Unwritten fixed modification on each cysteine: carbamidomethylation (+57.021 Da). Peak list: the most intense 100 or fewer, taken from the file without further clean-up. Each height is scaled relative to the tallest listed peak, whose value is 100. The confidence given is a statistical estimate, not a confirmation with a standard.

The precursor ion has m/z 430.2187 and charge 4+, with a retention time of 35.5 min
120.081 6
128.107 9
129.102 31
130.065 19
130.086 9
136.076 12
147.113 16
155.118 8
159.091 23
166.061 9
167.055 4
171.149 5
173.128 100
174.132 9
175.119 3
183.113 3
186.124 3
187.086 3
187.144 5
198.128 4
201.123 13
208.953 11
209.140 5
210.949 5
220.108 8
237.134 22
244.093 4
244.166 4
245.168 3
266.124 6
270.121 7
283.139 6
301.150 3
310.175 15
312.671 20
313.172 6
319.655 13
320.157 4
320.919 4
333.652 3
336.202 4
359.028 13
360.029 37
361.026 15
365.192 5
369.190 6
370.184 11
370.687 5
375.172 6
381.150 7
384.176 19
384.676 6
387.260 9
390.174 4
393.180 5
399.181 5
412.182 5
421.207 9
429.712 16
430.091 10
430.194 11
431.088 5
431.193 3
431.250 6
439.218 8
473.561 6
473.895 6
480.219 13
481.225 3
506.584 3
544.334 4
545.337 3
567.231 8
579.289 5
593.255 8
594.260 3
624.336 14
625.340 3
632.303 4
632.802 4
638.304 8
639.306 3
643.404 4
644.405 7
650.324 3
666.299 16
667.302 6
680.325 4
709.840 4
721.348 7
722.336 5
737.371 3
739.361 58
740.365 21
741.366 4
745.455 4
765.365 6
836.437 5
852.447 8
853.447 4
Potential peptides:
- TVVHQDWLN(deam)GKEYK (very high, 99%)
Modifications: deamidation on N9
Precursor mass error: -0.8 ppm
Protein: Immunoglobulin heavy constant gamma 2 (IGHG2, P01859)
Residues: 186-199
Neutral mass: 1716.846 Da
What each peak is: 129.102 -> y1-H2O, 130.086 -> y1-NH3, 136.076 -> immonium Y, 147.113 -> y1, 159.091 -> immonium W, 173.128 -> a2, 174.132 -> a2 M+1, 183.113 -> b2-H2O, 186.124 -> GK internal, 201.123 -> b2, 209.140 -> VH-CO internal, 237.134 -> VH internal, 244.093 -> QD internal, 266.124 -> HQ internal, 301.150 -> N(deam)GK internal, 310.175 -> y2, 312.671 -> y5++, 313.172 -> y5++ M+1, 336.202 -> VVH internal, 365.192 -> VHQ internal, 370.184 -> y6++, 370.687 -> y6++ M+1, 381.150 -> HQD internal, 421.207 -> y3-H2O, 430.194 -> N(deam)GKE internal, 431.193 -> N(deam)GKE internal M+1, 439.218 -> y3, 473.561 -> y11+++, 473.895 -> y11+++ M+1, 480.219 -> VHQD internal, 481.225 -> VHQD internal M+1, 506.584 -> y12+++, 567.231 -> HQDW internal, 624.336 -> y5, 625.340 -> y5 M+1, 632.303 -> y10-H2O++, 632.802 -> y10-NH3++, 709.840 -> y11++, 721.348 -> y6-H2O, 722.336 -> y6-NH3, 739.361 -> y6, 740.365 -> y6 M+1, 741.366 -> y6 M+2, 852.447 -> y7, 853.447 -> y7 M+1

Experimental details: The specimen is from Homo sapiens. Sample details: material: serum antibodies; clinical group: pemphigus; extract: desmoglein affinity-purified (bound) fraction; method: LC-MS/MS, Q Exactive Plus. Frag. method: HCD.